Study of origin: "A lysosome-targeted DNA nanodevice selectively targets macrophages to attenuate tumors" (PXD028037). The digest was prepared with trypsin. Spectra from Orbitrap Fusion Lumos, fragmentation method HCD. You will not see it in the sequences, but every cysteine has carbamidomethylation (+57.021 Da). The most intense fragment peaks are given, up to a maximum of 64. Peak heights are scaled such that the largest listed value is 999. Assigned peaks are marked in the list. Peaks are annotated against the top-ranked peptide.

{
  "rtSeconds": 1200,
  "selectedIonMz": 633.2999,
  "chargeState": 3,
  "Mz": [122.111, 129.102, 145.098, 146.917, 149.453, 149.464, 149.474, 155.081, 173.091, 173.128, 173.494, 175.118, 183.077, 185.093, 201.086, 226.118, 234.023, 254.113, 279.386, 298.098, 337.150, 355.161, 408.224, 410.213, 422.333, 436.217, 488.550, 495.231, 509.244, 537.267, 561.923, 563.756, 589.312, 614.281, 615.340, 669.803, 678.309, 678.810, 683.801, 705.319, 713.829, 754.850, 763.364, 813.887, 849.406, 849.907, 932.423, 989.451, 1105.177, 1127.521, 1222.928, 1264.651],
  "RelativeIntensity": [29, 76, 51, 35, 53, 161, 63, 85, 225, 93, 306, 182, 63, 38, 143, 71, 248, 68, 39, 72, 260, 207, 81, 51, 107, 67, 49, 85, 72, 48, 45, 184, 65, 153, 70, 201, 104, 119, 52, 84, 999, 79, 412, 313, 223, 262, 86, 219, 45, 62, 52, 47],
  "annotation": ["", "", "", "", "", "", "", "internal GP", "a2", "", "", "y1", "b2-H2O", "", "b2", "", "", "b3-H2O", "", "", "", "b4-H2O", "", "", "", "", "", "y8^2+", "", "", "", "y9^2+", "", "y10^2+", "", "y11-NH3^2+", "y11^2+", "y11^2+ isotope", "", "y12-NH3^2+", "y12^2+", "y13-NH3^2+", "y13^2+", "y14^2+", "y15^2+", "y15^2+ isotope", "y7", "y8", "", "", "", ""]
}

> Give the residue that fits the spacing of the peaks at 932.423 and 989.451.
The gap equals 57.028 and corresponds to glycine (G), which has a residue mass of 57.021.

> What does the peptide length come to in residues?
Peptide length = 17 residues.

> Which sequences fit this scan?
EAATVAQTHGPCQEKDR
Posterior probability: 0.99

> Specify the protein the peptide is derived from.
Interleukin-1 receptor-associated kinase 4 (Irak4, Q8R4K2), residues 116 to 132.